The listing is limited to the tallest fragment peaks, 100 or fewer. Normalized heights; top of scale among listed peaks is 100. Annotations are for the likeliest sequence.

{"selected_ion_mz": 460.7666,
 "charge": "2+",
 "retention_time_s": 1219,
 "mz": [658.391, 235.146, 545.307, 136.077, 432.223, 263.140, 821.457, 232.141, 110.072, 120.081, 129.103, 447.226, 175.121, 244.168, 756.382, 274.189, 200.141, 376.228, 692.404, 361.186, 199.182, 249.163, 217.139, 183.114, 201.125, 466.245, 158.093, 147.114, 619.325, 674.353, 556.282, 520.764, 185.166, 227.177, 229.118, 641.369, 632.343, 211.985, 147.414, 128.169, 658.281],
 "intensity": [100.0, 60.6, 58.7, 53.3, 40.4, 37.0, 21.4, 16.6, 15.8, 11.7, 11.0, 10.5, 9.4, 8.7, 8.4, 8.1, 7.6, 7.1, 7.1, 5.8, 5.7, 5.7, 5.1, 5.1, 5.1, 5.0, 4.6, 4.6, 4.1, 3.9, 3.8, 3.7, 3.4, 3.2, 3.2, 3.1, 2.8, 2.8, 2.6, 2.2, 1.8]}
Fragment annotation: immonium Y = 136.077, y(1)-17 = 158.093, y(1) = 175.121, internal LL-28 = 199.182, internal LL = 227.177, y(2) = 232.141, a(2) = 235.146, b(2) = 263.140, y(3) = 361.186, b(3) = 376.228, y(4) = 432.223, y(5) = 545.307, y(6)-17 = 641.369, y(6) = 658.391, y(7) = 821.457
Assignment: VYLLAEGR
P(correct): 0.99
Formula: C42H69N11O12 | Explained intensity: 74% | Bond coverage: 7 of 7 | Source protein: Adenosylhomocysteinase (ahcY, A0A8S0W2Z2) | Taxon: Acididesulfobacillus acetoxydans | Neutral mass: 919.519 Da | Order not shown by the fragments: none

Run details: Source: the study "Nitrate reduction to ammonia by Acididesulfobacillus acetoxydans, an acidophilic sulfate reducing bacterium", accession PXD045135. The sample was prepared from Acididesulfobacillus acetoxydans. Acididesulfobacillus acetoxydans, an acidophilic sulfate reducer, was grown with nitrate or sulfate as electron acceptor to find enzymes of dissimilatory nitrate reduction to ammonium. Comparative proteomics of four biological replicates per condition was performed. Experimental condition: strain: DSM 29876; material: cells; medium: anoxic basal medium with glycerol and yeast extract; time: mid-exponential phase; treatment: nitrate as electron acceptor (20 mM nitrate). Protease: trypsin. Instrument: Orbitrap Exploris 480; fragmentation: HCD.